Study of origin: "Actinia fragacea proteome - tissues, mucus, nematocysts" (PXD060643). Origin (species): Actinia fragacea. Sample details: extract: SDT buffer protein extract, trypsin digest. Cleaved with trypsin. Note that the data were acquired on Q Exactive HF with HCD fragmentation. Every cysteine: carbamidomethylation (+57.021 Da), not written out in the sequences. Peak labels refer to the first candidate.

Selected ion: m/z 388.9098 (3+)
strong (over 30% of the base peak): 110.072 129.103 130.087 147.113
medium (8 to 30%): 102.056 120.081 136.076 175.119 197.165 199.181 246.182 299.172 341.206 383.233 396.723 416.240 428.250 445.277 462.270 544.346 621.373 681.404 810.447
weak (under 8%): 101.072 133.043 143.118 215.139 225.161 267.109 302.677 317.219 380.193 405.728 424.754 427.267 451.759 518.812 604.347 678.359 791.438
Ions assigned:
147.113,y1
246.182,y2
317.219,y3
445.277,y4
544.346,y5
681.404,y6
341.206,y6(2+)
810.447,y7
405.728,y7(2+)
462.270,y8(2+)
518.812,y9(2+)
621.373,b5
424.754,b7(2+)
129.103,y1-H2O
130.087,y1-NH3
427.267,y4-H2O
428.250,y4-NH3
396.723,y7-H2O(2+)
225.161,b2-NH3
604.347,b5-NH3
302.677,b5-NH3(2+)
416.240,b7-NH3(2+)
451.759,b8-NH3(2+)
383.233,prec-NH3(3+)
267.109,int. EH
299.172,int. VQA
380.193,int. IEH
101.072,imm. Q
102.056,imm. E
110.072,imm. H
Match: KIIEHVQAVK (0.99)
Modifications: none; Elemental formula: C53H93N15O14; Calculated mass: 1163.7026 Da; Error: +4.2 ppm; Explained intensity: 79%; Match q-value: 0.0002; From protein: ADAM10 endopeptidase (LOC116291980, A0A6P8HQW9); Precursor neutral mass: 1163.708 Da; Order not fixed by the main ion series: none